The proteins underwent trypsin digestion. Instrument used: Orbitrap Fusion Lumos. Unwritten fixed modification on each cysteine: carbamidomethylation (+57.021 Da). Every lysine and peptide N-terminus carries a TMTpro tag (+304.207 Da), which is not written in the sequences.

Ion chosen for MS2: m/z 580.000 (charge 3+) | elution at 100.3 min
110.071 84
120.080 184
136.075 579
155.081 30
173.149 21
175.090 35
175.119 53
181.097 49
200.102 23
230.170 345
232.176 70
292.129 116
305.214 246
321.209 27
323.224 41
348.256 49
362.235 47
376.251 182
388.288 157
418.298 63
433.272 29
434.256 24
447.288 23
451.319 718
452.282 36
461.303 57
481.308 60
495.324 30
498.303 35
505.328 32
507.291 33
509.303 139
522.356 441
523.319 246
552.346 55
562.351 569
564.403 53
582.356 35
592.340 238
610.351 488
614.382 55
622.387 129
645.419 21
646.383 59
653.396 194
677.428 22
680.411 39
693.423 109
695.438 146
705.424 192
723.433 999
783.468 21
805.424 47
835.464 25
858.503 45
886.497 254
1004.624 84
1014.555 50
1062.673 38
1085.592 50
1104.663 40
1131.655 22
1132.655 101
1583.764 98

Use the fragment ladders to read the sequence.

Precursor: m/z 580.000; charge: 3+; neutral mass: 1736.978 Da.

y series, reading in from the C-terminus, initial value water plus a proton (19.018):
y1 451.319: +432.301 = K(+304.21)
y2 522.356: +71.037 = A
y3 653.396: +131.040 = M
Subtract the last y ion from the whole peptide (MH+): 1084.59 = unidentified residues

b ions, from the N-terminus, starting at a proton (1.007):
b1 376.251: +375.244 = A with the terminal +304.21
b2 523.319: +147.068 = F
b3 610.351: +87.032 = S
b4 723.433: +113.082 = L/I
b5 886.497: +163.064 = Y
b6 1014.555: +128.058 = Q
b7 1085.592: +71.037 = A
From the last b ion to the whole peptide (MH+ - H2O): 634.38 = unidentified residues

Sequence matched: AFSLYQAMAK (theoretical mass 1736.978 Da). Telling L from I takes more than these masses.

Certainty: 99%
Identified fragments:
120.080  immonium F
136.075  immonium Y
200.102  internal QA
292.129  internal YQ
305.214  whole tag
348.256  a1+
376.251  b1+
451.319  y1+
495.324  a2+
505.328  y2-NH3+
522.356  y2+
523.319  b2+
582.356  a3+
592.340  b3-H2O+
610.351  b3+
653.396  y3+
695.438  a4+
705.424  b4-H2O+
723.433  b4+
835.464  y5-NH3+
858.503  a5+
886.497  b5+
1014.555  b6+
1085.592  b7+